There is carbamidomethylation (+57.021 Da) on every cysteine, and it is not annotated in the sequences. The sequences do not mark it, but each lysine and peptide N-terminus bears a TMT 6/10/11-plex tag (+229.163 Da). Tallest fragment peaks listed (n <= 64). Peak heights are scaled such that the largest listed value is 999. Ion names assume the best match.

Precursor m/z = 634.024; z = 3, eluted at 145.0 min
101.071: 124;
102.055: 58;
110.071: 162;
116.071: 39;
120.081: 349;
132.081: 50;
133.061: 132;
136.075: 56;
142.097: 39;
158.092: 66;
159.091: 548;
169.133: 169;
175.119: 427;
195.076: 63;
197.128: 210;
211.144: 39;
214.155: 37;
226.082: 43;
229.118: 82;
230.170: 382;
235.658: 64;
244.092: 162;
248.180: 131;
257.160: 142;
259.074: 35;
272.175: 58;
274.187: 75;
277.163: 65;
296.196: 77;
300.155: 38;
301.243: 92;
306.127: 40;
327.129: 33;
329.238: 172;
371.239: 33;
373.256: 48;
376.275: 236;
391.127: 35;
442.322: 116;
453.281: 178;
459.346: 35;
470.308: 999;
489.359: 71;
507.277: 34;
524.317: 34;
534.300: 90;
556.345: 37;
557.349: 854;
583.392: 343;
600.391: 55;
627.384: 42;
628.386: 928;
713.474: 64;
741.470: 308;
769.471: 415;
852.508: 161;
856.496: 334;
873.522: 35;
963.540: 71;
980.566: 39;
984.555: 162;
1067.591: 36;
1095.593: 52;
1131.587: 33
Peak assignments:
y1 +R	175.119
y2 +V	274.187
y3 +V	373.256
y4 +P	470.308
y4 2+	235.658
y5 +L	583.392
y6 +W	769.471
b1 +V	329.238
b2 +L	442.322
b3 +D	557.349
b4 +A	628.386
b5 +I	741.470
b6 +D	856.496
b7 +Q	984.555
b8 +M(ox)	1131.587
y1-NH3	158.092
y2-NH3	257.160
y4-NH3	453.281
y7-CH4SO	852.508
y8-CH4SO	980.566
y9-CH4SO	1095.593
b8-CH4SO	1067.591
a1	301.243
a4	600.391
a5	713.474
internal PV-CO	169.133
internal PV	197.128
internal LP	211.144
internal LD	229.118
internal DQ	244.092
internal PVV	296.196
internal LDA	300.155
internal DQM(ox)	391.127
immonium Q	101.071
immonium W	159.091
tag ion	230.170
Top hit: VLDAIDQM(ox)WLPVVR - 99%
Modifications: oxidation on M8
Theoretical neutral mass: 1899.0491 Da
Matched intensity: 79%
Bonds covered: 13 of 13
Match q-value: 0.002
Protein: Phosphoglycerate mutase 1 (Pgam1, Q9DBJ1)
Measured neutral mass: 1899.050 Da
Peptide ends: one end was not made by the enzyme

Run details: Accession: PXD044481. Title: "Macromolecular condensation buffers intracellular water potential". Derived from Mus musculus. Digestion enzyme: trypsin. Instrument: Q Exactive, HCD.